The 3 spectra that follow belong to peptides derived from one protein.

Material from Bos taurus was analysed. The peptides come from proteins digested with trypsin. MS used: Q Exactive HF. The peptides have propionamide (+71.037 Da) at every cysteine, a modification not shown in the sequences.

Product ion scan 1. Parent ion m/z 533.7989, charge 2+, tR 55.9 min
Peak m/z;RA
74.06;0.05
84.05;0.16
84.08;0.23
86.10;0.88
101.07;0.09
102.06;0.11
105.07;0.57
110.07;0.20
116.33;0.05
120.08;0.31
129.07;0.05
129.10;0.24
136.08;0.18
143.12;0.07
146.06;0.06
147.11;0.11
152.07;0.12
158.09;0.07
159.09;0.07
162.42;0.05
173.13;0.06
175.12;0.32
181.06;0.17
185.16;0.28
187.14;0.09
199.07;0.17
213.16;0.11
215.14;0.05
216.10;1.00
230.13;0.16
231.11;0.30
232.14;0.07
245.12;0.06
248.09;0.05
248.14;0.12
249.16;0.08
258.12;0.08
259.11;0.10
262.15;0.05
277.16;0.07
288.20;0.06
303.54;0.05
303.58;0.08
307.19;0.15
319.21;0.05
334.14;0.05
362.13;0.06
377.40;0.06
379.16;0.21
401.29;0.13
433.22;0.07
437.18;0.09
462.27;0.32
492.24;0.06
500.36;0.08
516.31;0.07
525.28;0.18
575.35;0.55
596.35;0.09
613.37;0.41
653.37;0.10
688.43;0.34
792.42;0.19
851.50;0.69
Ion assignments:
175.12: y1
262.15: y2
462.27: y4
575.35: y5
688.43: y6
851.50: y7
216.10: b2
379.16: b3
158.09: y1-17
245.12: y2-17
199.07: b2-17
362.13: b3-17
525.28: prec-17(2+)
84.05: immonium Q-17
86.10: immonium L/I
101.07: immonium Q
136.08: immonium Y
First choice: SQYILSISR
Conf.: confident, 99%

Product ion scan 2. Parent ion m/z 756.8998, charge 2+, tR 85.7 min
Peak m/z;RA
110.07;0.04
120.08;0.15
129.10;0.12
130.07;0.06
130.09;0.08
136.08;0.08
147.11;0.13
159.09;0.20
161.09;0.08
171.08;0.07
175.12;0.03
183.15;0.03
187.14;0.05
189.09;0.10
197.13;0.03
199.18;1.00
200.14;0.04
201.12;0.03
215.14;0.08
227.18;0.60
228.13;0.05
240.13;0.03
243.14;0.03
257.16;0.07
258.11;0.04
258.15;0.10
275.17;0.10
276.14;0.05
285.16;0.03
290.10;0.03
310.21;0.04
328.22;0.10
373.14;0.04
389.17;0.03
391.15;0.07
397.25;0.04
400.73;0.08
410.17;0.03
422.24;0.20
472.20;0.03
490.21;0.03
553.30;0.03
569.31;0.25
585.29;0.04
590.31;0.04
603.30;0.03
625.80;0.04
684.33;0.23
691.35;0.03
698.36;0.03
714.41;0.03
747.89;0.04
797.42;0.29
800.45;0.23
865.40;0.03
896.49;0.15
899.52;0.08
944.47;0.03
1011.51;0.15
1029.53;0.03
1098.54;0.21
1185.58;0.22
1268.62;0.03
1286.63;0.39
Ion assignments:
147.11: y1
275.17: y2
422.24: y3
569.31: y4
684.33: y5
797.42: y6
896.49: y7
1011.51: y8
1098.54: y9
1185.58: y10
1286.63: y11
227.18: b2
328.22: b3
129.10: y1-18
130.09: y1-17
257.16: y2-18
258.15: y2-17
1268.62: y11-18
691.35: y12-18(2+)
310.21: b3-18
397.25: b4-18
199.18: a2
747.89: prec-18(2+)
161.09: TS-28 internal
171.08: TS-18 internal
187.14: LT-28 internal
189.09: TS internal
197.13: LT-18 internal
215.14: LT internal
276.14: FQ internal
290.10: SSD internal
389.17: SSDV internal
391.15: TSSD internal
410.17: DFF internal
120.08: immonium F
First choice: LLTSSDVLDFFQK
Conf.: confident, 99%

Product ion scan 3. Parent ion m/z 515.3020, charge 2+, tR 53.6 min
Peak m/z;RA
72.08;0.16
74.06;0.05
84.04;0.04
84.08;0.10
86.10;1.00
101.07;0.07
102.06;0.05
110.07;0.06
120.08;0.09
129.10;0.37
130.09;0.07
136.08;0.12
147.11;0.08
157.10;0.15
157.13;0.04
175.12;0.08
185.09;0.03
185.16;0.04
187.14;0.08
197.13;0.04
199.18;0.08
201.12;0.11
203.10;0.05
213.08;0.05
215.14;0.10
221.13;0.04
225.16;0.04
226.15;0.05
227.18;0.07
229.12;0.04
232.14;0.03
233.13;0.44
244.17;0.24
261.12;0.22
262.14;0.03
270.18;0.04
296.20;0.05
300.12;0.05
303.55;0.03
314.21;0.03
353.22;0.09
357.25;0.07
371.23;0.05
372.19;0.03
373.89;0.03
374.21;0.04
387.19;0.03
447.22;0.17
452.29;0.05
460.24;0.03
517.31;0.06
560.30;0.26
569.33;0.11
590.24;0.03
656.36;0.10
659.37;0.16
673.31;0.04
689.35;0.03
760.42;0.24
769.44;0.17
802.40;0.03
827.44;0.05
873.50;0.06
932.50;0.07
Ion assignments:
147.11: y1
262.14: y2
447.22: y4
560.30: y5
659.37: y6
760.42: y7
873.50: y8
157.10: b2
270.18: b3
371.23: b4
130.09: y1-17
372.19: y3-18
353.22: b4-18
452.29: b5-18
129.10: a2
187.14: IT-28 internal
197.13: IT-18 internal
201.12: TV internal
215.14: IT internal
296.20: VIT-18 internal
314.21: VIT internal
72.08: immonium V
74.06: immonium T
84.04: immonium Q-17
84.08: immonium K-17
86.10: immonium L/I
101.07: immonium Q
First choice: GVITVLGQDK
Conf.: confident, 99%

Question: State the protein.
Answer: Kynurenine 3-monooxygenase (KMO, A0A3Q1M294).

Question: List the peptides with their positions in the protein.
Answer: SQYILSISR (103-111), GVITVLGQDK (144-153), LLTSSDVLDFFQK (247-259).

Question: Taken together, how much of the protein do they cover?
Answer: Covered residues: 32/471 (7%).